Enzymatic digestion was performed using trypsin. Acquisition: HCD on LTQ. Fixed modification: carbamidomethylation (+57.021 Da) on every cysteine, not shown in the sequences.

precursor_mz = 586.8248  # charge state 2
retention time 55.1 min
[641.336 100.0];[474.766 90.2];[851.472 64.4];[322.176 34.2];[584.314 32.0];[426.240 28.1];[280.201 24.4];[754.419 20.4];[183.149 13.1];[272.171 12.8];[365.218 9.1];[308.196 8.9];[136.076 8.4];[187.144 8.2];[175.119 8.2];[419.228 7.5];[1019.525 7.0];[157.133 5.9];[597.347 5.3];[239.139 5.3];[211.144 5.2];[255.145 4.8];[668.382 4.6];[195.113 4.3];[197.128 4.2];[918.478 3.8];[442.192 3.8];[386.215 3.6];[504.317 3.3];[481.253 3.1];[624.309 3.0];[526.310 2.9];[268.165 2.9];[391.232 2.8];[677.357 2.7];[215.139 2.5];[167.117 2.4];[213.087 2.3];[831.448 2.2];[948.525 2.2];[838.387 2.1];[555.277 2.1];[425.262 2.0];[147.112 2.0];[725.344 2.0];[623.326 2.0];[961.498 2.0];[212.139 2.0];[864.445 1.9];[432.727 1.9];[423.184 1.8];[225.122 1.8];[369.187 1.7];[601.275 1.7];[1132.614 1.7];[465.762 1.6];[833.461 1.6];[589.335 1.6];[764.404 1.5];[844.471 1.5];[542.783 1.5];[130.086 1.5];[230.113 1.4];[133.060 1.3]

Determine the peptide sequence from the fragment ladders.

Precursor m/z 586.8248 at 2+ works out to 1171.635 Da neutral mass.

The y series goes from the C-terminus, and its starting value is water plus a proton (19.018):
y1 175.119: +156.101 = R
y2 272.171: +97.052 = P
y3 386.215: +114.044 = N
y5 584.314: +198.099 = maybe P + T; order not shown
y6 641.336: +57.022 = G
y7 754.419: +113.083 = L/I
y8 851.472: +97.053 = P
y9 948.525: +97.053 = P
Gap from the last y ion to MH+: 224.12 = an unread stretch

Stepping through the b ions from the N-terminus, beginning from a proton (1.007):
b? 225.122: +224.115 = an unread stretch
b? 322.176: +97.054 = P
b? 419.228: +97.052 = P
b? 589.335: +170.107 = maybe A + V, or G + L/I; order not shown

These steps get as far as [gap 224.115]PPLG[gap 198.099]NPR, leaving the gaps open. Mass does not tell L from I, so L stands for either.

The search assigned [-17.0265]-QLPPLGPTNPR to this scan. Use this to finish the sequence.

- [-17.0265]-QL: calculated 224.116, observed 224.115
- PT: calculated 198.100, observed 198.099
Whole peptide: calculated 1171.635 Da, measured 1171.635.

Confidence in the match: 0.99
Marked peaks: {"y1": 175.119, "y2": 272.171, "y3": 386.215, "y5": 584.314, "y6": 641.336, "y7": 754.419, "y8": 851.472, "y8²⁺": 426.240, "y9": 948.525, "y9²⁺": 474.766, "b2": 225.122, "b3": 322.176, "b4": 419.228, "b6": 589.335, "y2-NH3": 255.145, "y3-NH3": 369.187, "y6-H2O": 623.326, "y6-NH3": 624.309, "y8-H2O": 833.461, "y9-H2O²⁺": 465.762, "b7-H2O": 668.382, "a2": 197.128, "a4": 391.232, "internal PP-CO": 167.117, "internal LP-CO": 183.149, "internal PP": 195.113, "internal LP": 211.144, "internal PLG": 268.165, "internal LPP": 308.196, "internal PPLG": 365.218}